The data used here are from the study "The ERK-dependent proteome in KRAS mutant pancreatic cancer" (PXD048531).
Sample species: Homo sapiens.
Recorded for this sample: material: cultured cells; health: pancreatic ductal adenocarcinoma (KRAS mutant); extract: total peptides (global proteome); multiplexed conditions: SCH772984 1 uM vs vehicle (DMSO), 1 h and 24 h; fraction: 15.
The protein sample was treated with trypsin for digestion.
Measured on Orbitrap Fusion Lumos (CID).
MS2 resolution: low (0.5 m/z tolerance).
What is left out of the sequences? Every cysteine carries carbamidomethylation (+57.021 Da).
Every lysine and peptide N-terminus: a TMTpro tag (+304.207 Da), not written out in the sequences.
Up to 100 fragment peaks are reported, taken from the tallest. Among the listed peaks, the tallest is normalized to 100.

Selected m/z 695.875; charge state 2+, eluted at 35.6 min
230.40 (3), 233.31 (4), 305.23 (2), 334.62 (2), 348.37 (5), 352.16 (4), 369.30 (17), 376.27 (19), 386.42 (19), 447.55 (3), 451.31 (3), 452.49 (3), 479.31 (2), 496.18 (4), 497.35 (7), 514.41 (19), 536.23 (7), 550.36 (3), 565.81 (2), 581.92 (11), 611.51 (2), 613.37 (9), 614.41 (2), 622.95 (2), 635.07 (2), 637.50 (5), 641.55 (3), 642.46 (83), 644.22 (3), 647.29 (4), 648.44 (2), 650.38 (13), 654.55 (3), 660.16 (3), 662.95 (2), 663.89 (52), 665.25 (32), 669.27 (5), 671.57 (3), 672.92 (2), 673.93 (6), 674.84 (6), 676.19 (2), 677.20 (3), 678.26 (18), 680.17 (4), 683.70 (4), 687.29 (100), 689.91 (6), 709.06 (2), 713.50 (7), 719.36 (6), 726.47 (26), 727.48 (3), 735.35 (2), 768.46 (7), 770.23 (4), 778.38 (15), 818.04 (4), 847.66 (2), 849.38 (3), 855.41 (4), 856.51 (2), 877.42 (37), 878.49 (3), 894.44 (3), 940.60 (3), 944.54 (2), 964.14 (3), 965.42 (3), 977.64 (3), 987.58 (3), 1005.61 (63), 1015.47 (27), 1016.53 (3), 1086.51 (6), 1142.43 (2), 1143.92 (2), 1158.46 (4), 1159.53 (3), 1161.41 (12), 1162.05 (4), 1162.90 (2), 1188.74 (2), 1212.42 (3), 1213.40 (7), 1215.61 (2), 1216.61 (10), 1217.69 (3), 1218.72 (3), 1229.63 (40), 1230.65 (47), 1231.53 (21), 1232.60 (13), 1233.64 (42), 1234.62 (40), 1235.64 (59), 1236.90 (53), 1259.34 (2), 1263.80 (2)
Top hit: ACELVQPNR
How sure: confident, 99%
PTMs: only the fixed ones; Molecular formula: C52[13C]7H100N16[15N]2O18S; Calculated mass: 1389.7359 Da; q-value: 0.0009; Source protein: Codanin-1 (CDAN1, Q8IWY9); Organism: Homo sapiens; Precursor neutral mass: 1389.735 Da
Marked peaks: y3 (386.42); y4 (514.41); y5 (613.37); y6 (726.47); y7 (855.41); y8 (1015.47); b1 (376.27); b2 (536.23); b3 (665.25); b4 (778.38); b5 (877.42); b6 (1005.61); b8 (1216.61); y3-NH3 (369.30); y4-NH3 (497.35); b3-H2O (647.29); b6-H2O (987.58); a1 (348.37); a3 (637.50); parent-H2O++ (687.29); y5 M+1 (614.41); b3-H2O M+1 (648.44); y6 M+1 (727.48); y7 M+1 (856.51); b5 M+1 (878.49); y8 M+1 (1016.53); b8 M+1 (1217.69)